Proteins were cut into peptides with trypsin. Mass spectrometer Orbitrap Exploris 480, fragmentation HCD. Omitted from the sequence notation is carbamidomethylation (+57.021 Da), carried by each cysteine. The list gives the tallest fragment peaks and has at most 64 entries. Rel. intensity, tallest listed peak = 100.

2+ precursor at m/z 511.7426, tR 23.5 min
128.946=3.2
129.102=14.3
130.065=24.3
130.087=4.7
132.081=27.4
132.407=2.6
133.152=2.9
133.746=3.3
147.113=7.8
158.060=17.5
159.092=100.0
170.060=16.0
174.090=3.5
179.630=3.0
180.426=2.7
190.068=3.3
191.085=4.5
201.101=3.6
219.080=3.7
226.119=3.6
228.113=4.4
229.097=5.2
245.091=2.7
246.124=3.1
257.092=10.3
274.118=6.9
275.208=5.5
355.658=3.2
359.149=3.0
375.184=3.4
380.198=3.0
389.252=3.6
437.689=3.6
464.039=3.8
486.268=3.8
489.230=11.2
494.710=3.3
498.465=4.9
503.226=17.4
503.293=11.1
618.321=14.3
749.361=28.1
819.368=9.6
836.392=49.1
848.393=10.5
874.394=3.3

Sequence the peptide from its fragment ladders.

Precursor: m/z 511.7426; charge: 2+; neutral mass: 1021.471 Da.

y fragments, read from the C-terminus, starting with one water and one proton (19.018):
y1 147.113: +128.095 = K
y2 275.208: +128.095 = K
y3 389.252: +114.044 = N
y4 503.293: +114.041 = N
y5 618.321: +115.028 = D
y6 749.361: +131.040 = M
y7 836.392: +87.031 = S
Step from the final y ion to the whole peptide (MH+): 186.09 = W

WSMDNNKK, calculated mass 1021.465 Da, is the peptide that was matched.

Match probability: 90%
Marked peaks: 159.092 = imm W | 836.392 = y7 | 749.361 = y6 | 503.226 = precursor-NH3++ | 129.102 = y1-H2O | 618.321 = y5 | 503.293 = y4 | 819.368 = y7-NH3 | 147.113 = y1 | 274.118 = b2 | 275.208 = y2 | 130.087 = y1-NH3 | 191.085 = internal SM-CO | 486.268 = y4-NH3 | 219.080 = internal SM | 389.252 = y3 | 375.184 = y6++ | 246.124 = a2